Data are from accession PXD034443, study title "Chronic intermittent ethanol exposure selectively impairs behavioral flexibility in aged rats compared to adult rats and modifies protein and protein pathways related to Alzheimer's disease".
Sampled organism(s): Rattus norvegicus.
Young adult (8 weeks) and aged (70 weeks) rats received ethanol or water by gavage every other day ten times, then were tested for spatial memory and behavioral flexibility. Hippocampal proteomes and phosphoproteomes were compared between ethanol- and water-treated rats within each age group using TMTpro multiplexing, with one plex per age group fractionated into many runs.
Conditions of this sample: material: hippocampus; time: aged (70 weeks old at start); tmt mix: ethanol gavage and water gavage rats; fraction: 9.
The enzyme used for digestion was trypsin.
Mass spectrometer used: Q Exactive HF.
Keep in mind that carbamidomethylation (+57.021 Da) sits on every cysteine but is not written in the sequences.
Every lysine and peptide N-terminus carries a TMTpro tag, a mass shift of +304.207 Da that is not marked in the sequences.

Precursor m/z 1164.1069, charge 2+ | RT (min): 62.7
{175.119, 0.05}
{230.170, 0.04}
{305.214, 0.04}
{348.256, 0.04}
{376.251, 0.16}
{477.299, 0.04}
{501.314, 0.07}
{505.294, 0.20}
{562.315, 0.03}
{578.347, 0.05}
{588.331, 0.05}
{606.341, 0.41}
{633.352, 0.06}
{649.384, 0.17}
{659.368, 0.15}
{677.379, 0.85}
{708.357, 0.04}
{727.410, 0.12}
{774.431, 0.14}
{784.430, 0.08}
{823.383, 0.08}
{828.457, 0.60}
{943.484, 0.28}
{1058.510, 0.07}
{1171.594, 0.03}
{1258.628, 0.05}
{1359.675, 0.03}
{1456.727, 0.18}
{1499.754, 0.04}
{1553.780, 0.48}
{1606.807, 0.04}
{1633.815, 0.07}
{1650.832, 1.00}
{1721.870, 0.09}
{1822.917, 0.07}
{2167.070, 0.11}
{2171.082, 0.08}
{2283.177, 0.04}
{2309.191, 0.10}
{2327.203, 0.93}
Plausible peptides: {"AETAPPPTSIDDTPEVLNR": 0.99}
Molecular formula: C94[13C]7H164N24[15N]2O36 | Mass error: +0.7 ppm | Intensity explained: 90% | Cleavages seen: 15 of 18 | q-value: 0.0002 | Species: Rattus norvegicus | Neutral mass: 2326.199 Da
Peaks accounted for:
* 175.119 = y1
* 305.214 = whole tag
* 348.256 = a1
* 376.251 = b1
* 477.299 = a2
* 501.314 = y4
* 505.294 = b2
* 578.347 = a3
* 588.331 = b3-H2O
* 606.341 = b3
* 649.384 = a4
* 659.368 = b4-H2O
* 677.379 = b4
* 727.410 = y6
* 774.431 = b5
* 828.457 = y7
* 943.484 = y8
* 1058.510 = y9
* 1171.594 = y10
* 1258.628 = y11
* 1359.675 = y12
* 1456.727 = y13
* 1499.754 = b12
* 1553.780 = y14
* 1633.815 = y15-NH3
* 1650.832 = y15
* 1721.870 = y16
* 1822.917 = y17
* 2327.203 = prec